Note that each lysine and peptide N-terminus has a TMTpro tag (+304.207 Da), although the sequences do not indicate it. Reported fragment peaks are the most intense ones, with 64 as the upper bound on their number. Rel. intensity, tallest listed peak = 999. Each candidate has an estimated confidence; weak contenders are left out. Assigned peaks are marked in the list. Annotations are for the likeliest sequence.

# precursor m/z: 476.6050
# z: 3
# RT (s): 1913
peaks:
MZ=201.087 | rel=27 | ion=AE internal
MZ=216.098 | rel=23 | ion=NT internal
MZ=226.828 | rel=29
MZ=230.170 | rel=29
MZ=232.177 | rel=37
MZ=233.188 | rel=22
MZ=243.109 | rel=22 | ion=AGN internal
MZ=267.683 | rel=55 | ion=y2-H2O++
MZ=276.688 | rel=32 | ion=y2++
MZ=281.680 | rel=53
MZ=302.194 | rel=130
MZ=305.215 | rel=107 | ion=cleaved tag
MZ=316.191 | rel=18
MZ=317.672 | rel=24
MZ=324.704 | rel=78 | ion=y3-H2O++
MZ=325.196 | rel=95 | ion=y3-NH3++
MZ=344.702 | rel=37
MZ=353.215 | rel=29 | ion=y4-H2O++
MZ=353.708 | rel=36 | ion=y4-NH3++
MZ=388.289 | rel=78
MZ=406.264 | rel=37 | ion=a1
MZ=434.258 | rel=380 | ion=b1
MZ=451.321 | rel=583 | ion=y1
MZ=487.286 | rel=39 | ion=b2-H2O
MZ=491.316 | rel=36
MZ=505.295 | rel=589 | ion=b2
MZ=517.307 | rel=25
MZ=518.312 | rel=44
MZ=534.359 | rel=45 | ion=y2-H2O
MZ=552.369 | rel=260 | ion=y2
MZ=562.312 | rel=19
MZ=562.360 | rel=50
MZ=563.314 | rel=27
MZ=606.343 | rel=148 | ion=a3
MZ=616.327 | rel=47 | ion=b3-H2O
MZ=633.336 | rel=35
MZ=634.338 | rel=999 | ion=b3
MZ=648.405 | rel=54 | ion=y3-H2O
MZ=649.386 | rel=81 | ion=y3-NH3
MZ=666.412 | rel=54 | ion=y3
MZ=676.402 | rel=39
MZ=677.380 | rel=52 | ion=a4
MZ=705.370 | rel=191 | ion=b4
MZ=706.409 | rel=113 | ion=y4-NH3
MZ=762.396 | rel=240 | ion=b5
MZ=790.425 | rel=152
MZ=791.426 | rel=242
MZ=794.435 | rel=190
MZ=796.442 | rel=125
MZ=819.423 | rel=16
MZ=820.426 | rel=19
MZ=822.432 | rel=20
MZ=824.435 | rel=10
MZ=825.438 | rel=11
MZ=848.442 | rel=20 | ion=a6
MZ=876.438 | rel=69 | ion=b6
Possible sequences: {"EAEAGNTK": 0.99}
PTMs: only the fixed ones
Precursor mass error: +1.3 ppm
Bonds covered: 7 of 7
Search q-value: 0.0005
Residues whose order the peaks leave open: none

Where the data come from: The digesting enzyme was trypsin. Source instrument: Orbitrap Fusion Lumos.